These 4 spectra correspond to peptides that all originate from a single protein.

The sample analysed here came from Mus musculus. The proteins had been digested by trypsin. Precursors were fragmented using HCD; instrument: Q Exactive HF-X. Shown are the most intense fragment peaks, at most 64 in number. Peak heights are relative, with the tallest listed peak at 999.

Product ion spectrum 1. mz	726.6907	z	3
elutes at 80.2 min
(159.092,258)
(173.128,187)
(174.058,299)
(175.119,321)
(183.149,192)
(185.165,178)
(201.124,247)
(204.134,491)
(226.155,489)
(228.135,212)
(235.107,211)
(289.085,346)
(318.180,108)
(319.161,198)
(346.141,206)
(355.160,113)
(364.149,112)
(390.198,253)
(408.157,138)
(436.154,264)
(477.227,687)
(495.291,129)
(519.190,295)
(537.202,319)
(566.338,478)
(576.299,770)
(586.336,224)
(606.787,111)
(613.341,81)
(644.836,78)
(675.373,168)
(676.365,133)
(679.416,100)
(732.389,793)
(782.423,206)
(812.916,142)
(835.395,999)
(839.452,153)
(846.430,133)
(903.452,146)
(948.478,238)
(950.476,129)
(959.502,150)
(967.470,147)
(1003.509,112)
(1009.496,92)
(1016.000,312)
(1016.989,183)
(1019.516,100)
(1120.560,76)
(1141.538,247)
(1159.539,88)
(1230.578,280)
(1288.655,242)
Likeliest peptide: (ac)-MDFTQPKPATALCGVVSADGK
How sure: 99%
Fragment assignments:
y2 204.134
y3 319.161
y4 390.198
y5 477.227
y6 576.299
y7 675.373
y8 732.389
y9 835.395
y10 948.478
y11 1019.516
y12 1120.560
y14 1288.655
y14^2 644.836
b1 174.058
b2 289.085
b3 436.154
b4 537.202
b10 1159.539
b11 1230.578
y17-NH3^2 812.916
b4-H2O 519.190
b10-H2O 1141.538
b11-H2O^2 606.787
a3 408.157
int(PK) 226.155
int(DFT-H2O) 346.141
int(DFT) 364.149
int(PKPAT) 495.291

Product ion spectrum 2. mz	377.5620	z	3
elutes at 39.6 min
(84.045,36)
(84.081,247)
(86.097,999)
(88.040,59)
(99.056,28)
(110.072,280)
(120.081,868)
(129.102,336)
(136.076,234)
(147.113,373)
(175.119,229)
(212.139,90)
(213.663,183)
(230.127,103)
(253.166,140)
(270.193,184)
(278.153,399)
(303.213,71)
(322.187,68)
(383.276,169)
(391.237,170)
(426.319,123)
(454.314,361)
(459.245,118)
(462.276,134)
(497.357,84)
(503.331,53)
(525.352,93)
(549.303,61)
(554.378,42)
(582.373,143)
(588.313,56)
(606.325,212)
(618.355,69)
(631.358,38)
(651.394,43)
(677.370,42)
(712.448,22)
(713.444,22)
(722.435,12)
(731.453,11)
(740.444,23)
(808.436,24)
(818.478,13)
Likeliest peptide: LRLAAGSAIMK
How sure: 99%
Fragment assignments:
y1 147.113
y2 278.153
y3 391.237
y4 462.276
y5 549.303
y6 606.325
y7 677.370
b2 270.193
b3 383.276
b4 454.314
b5 525.352
b6 582.373
b8 740.444
y1-H2O 129.102
y6-H2O 588.313
b2-NH3 253.166
b7-H2O 651.394
b8-H2O 722.435
a4 426.319
a5 497.357
a6 554.378
a8 712.448
immonium K-NH3 84.081
immonium L/I 86.097

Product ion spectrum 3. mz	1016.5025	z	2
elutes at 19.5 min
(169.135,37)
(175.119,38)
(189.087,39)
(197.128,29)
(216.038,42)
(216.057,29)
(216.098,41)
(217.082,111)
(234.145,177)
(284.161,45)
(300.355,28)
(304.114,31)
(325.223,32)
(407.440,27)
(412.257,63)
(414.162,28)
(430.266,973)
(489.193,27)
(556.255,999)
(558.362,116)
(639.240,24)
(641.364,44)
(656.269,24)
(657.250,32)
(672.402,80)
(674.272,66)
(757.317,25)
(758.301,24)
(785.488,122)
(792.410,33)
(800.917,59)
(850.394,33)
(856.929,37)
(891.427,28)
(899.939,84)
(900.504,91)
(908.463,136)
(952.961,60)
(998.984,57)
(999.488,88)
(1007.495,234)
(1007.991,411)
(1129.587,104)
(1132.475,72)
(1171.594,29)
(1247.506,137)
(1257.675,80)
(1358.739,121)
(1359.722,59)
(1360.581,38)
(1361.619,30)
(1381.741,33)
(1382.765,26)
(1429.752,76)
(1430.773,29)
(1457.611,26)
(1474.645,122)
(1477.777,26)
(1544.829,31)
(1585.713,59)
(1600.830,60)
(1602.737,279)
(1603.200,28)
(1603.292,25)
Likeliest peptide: SESQGNATKNDDLNKPVSK
How sure: 99%
Fragment assignments:
y2 234.145
y4 430.266
y5 558.362
y6 672.402
y7 785.488
y8 900.504
y10 1129.587
y11 1257.675
y12 1358.739
y13 1429.752
y15 1600.830
y15^2 800.917
y17^2 908.463
b2 217.082
b3 304.114
b5 489.193
b7 674.272
b11 1132.475
b12 1247.506
b13 1360.581
b14 1474.645
b15 1602.737
b16^2 850.394
b17^2 899.939
y4-H2O 412.257
y15-NH3^2 792.410
b4-H2O 414.162
b7-H2O 656.269
b7-NH3 657.250
b8-H2O 757.317
b8-NH3 758.301
b14-NH3 1457.611
b15-NH3 1585.713
b17-NH3^2 891.427
a2 189.087
precursor-H2O^2 1007.495
precursor-NH3^2 1007.991
int(PV-CO) 169.135
int(PV) 197.128
int(SQ) 216.098
int(PVS) 284.161
int(KPV) 325.223

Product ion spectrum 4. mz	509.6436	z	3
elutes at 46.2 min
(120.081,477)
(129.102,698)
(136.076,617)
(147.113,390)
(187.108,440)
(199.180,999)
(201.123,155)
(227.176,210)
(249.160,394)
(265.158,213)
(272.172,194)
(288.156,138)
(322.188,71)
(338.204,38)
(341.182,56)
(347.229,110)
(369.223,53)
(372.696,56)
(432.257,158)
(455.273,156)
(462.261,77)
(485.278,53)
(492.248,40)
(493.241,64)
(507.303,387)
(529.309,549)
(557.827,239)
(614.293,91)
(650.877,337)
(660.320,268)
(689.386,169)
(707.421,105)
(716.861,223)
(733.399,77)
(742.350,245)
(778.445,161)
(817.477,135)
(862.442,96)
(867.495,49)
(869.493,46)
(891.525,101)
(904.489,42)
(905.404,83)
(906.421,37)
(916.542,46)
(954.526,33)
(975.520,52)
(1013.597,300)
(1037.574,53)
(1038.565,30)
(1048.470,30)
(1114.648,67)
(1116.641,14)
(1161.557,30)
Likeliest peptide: IISVTPVKNIDTVK
How sure: 99%
Fragment assignments:
y1 147.113
y3 347.229
y6 689.386
y7 817.477
y8 916.542
y9 1013.597
y9^2 507.303
y10 1114.648
y10^2 557.827
y12^2 650.877
y13^2 707.421
b2 227.176
y1-H2O 129.102
a2 199.180
int(SVT) 288.156

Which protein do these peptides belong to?
Sister chromatid cohesion protein PDS5 homolog A (Pds5a, Q6A026).

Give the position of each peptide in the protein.
MDFTQPKPATALCGVVSADGK (1-21), LRLAAGSAIMK (887-897), IISVTPVKNIDTVK (1203-1216), SESQGNATKNDDLNKPVSK (1274-1292).

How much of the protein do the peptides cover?
Sequence coverage is 5% (65 of 1332 residues).